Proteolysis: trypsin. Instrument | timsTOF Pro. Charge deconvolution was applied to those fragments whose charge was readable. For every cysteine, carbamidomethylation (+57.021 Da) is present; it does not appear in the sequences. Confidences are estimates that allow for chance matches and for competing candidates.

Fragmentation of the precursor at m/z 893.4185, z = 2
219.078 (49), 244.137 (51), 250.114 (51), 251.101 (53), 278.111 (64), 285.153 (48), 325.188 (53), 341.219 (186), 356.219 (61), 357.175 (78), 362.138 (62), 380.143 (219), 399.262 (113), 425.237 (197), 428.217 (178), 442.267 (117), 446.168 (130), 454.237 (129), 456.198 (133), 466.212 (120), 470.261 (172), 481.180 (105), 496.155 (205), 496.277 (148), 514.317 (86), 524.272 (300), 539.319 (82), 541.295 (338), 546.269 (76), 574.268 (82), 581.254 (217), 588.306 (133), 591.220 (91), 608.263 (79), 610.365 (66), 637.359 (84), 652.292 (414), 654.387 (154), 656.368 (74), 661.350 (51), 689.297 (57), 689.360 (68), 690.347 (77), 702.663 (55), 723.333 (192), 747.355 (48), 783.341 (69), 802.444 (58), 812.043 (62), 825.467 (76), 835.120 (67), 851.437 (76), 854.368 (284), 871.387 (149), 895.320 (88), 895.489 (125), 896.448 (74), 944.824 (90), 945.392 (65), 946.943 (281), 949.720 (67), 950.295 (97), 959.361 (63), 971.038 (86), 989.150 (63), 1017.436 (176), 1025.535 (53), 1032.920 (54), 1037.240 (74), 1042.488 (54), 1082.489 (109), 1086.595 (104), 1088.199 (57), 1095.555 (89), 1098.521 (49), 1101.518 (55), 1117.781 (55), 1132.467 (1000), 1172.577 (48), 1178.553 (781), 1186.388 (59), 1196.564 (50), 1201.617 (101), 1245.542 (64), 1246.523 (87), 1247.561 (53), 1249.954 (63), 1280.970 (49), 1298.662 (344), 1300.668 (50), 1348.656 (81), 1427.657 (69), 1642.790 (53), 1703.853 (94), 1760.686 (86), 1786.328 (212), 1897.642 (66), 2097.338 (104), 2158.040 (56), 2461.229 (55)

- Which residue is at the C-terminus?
  K, that is, lysine.

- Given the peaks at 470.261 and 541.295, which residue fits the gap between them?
  Peak-to-peak difference 71.034; matches alanine (A), residue mass 71.037.

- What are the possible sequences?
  {"LNLEAIN(+0.98)YMAADGDFK": 0.99}

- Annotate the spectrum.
  b_3+ (341.219), internal NLE (357.175), a_4+ (442.267), b_4+ (470.261), b_5-NH3+ (524.272), b_5+ (541.295), y_5+ (581.254), b_6-NH3+ (637.359), y_6+ (652.292), b_6+ (654.387), y_7+ (723.333), y_8+ (854.368), y_9+ (1017.436), y_10+ (1132.467), y_11+ (1245.542)

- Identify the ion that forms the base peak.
  m/z 1132.467 corresponds to y_10+, i.e. the last 10 residues (NYMAADGDFK), charge 1+.

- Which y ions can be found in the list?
  y5, y6, y7, y8, y9, y10 and y11.

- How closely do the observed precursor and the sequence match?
  The calculated m/z equals 893.4218; accordingly, the error equals -3.7 ppm.